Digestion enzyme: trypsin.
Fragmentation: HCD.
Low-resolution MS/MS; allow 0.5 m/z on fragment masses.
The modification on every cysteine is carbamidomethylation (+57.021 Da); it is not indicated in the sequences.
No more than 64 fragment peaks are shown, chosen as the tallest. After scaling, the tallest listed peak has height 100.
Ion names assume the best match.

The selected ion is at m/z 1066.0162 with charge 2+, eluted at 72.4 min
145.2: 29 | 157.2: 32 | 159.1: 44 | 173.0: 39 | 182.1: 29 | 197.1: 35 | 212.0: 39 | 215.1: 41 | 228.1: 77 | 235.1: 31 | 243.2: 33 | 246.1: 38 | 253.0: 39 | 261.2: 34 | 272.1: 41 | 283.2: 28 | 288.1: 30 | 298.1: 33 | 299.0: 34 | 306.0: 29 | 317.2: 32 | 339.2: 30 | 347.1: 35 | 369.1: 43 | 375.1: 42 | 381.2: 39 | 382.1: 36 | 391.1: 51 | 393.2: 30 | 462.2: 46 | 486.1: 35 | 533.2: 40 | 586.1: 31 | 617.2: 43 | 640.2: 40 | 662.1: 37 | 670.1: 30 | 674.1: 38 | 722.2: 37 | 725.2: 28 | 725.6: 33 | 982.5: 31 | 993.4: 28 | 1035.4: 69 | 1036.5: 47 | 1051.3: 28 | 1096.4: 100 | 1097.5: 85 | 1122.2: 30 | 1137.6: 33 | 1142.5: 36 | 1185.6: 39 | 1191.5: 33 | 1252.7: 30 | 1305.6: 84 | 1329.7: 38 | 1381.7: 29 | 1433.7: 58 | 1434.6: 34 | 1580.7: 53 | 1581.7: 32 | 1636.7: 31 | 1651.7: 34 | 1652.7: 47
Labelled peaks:
182.1 → y(1)
253.0 → y(2)
1035.4 → y(9)
1191.5 → y(10)
1305.6 → y(11)
1433.7 → y(12)
1580.7 → y(13)
1651.7 → y(14)
246.1 → b(3)
1096.4 → b(10)
235.1 → y(2)-H2O
228.1 → b(3)-H2O
391.1 → b(4)-H2O
462.2 → b(5)-H2O
533.2 → b(6)-H2O
381.2 → a(4)
159.1 → immonium W
1036.5 → y(9) M+1
1097.5 → b(10) M+1
1434.6 → y(12) M+1
1581.7 → y(13) M+1
Proposed peptide: SSAYAAFQNRPPSTWLTAY, 0.98
Elemental formula: C98H139N25O29 | Calculated monoisotopic mass: 2130.0171 Da | Matched intensity: 42% | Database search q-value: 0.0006 | Precursor neutral mass: 2130.018 Da | Peptide ends: one end was not made by the enzyme | Order not fixed by the main ion series: S1-A3, Y4-A5, P11-T17